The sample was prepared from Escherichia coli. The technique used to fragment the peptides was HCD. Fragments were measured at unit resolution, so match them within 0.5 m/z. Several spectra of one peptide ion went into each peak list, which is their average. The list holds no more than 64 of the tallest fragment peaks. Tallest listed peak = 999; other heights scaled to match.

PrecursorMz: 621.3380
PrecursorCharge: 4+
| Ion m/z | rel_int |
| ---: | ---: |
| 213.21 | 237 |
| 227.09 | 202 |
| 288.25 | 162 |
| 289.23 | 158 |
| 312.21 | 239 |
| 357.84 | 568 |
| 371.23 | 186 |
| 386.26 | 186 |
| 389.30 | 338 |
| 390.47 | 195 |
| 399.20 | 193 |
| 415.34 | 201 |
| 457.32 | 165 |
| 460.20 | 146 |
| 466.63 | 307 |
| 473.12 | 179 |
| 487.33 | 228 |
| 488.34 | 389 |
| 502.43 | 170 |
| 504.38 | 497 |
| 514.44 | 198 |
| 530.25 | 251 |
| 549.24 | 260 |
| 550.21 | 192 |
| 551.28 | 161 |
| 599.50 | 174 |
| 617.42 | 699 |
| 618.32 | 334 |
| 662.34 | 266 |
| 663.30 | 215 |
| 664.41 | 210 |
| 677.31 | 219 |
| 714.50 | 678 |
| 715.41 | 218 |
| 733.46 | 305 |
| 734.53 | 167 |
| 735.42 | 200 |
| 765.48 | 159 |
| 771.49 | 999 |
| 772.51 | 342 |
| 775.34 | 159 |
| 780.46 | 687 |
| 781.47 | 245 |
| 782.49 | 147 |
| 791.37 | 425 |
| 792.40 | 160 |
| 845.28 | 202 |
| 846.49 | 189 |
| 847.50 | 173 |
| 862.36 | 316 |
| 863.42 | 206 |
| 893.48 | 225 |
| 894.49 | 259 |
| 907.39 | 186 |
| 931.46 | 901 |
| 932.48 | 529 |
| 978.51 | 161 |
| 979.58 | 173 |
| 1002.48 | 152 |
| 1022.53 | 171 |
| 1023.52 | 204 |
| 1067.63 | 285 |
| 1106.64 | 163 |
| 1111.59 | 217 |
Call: VLSLAAVQLHGNEEQLYIDTLR (90%)
Formula: C110H180N30O35
Calculated mass: 2481.3227 Da
Cleavages seen: 8 of 21
Taxon: Escherichia coli
Order taken from the database: V1-L2, S3-L9, H10-Q15, L21-R22
Marked peaks:
* 288.25 = y2
* 389.30 = y3
* 504.38 = y4
* 617.42 = y5
* 780.46 = y6
* 893.48 = y7
* 530.25 = y13^3
* 213.21 = b2
* 487.33 = y4-NH3
* 765.48 = b8-NH3
* 618.32 = y5+i
* 781.47 = y6+i